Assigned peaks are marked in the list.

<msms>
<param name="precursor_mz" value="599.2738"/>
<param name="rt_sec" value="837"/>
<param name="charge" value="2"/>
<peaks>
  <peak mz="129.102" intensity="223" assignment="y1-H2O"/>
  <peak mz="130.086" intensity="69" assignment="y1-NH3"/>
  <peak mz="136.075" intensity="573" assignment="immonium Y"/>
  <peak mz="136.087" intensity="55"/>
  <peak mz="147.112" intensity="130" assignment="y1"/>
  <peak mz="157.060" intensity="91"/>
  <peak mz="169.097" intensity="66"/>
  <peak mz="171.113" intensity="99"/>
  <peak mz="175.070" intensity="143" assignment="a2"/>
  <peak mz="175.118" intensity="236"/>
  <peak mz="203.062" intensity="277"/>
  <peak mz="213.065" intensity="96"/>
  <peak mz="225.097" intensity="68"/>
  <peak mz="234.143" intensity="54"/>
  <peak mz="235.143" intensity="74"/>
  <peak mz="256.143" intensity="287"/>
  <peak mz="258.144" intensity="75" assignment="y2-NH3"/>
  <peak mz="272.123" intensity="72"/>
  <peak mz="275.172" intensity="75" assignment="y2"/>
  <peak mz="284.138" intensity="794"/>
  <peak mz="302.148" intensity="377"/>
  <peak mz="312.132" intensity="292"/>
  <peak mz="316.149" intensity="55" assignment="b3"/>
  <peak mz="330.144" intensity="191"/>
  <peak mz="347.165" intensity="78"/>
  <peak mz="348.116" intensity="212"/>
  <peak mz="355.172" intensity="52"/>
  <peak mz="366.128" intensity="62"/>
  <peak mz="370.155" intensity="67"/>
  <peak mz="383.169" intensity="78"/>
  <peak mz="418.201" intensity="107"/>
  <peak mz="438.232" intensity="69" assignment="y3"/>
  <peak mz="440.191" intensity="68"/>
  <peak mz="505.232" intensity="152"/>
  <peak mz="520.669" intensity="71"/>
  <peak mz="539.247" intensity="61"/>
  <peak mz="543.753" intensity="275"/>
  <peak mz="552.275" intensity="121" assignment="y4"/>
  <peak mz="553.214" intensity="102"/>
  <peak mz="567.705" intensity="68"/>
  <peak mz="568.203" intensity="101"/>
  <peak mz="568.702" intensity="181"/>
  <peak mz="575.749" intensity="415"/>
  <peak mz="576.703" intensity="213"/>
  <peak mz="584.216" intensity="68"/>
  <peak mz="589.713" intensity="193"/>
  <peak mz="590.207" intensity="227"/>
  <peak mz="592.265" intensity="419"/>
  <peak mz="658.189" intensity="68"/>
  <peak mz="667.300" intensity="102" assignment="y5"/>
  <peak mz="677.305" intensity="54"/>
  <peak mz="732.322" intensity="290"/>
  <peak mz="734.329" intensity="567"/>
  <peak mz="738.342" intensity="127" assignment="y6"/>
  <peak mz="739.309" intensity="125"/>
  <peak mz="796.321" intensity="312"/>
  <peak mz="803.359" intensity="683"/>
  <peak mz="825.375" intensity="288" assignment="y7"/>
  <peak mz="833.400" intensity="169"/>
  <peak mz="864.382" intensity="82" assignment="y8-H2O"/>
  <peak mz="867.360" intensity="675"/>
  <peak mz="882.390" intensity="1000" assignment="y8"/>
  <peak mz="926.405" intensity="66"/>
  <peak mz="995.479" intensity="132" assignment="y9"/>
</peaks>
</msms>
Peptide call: SDIGSADNYQK
Assignment confidence: 99%
Mods: none
Molecular formula: C49H76N14O21
Calculated mass: 1196.5309 Da
Precursor mass error: +1.8 ppm
Matched intensity: 26%
Bond coverage: 9 of 10
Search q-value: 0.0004
Residues whose order the peaks leave open: S1-D2

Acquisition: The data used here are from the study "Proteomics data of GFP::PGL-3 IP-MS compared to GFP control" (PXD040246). Taxonomy: Caenorhabditis elegans. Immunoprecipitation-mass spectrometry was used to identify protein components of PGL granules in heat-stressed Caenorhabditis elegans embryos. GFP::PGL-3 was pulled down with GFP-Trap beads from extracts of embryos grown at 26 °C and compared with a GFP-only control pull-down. Recorded for this sample: material: embryos; treatment: heat stress (26 °C); extract: GFP-Trap immunoprecipitation. The digesting enzyme was trypsin. Peptides were fragmented with HCD and the spectra were recorded on Orbitrap Exploris 480.